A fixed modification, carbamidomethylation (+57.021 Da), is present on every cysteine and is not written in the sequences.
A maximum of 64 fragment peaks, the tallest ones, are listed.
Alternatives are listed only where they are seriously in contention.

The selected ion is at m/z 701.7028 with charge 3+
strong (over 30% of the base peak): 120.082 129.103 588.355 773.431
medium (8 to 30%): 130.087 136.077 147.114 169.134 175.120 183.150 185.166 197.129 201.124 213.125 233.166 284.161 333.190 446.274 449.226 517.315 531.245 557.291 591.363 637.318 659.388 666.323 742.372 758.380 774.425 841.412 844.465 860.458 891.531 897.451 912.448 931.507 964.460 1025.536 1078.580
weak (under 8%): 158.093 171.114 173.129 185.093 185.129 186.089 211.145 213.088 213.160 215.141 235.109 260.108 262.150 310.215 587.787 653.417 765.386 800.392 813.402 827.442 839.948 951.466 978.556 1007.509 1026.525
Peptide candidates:
- (+27.99)-ALAGQKDEALFSANAAALASR (confidence 0.85)
Molecular formula: C90H147N27O31; Precursor mass error: +5.2 ppm; Explained intensity: 53%; Backbone bonds with an ion: 15 of 20
Peak identities: immonium F 120.082; y6 588.355; y8 773.431; y10 931.507; b9 912.448; y5 517.315; y1 175.120; y7 659.388; b10 1025.536; y9 844.465; b8 841.412; b3 284.161; y11 1078.580; y4 446.274; b2 213.125; y3 333.190; b15²⁺ 758.380; b10-H2O 1007.509; a2 185.129; y1-NH3 158.093; int. FS 235.109; int. GQ 186.089; y2 262.150; y9-NH3 827.442

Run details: Taxon: Arabidopsis thaliana. The peptides result from digestion with trypsin. For these measurements the instrument was Q Exactive.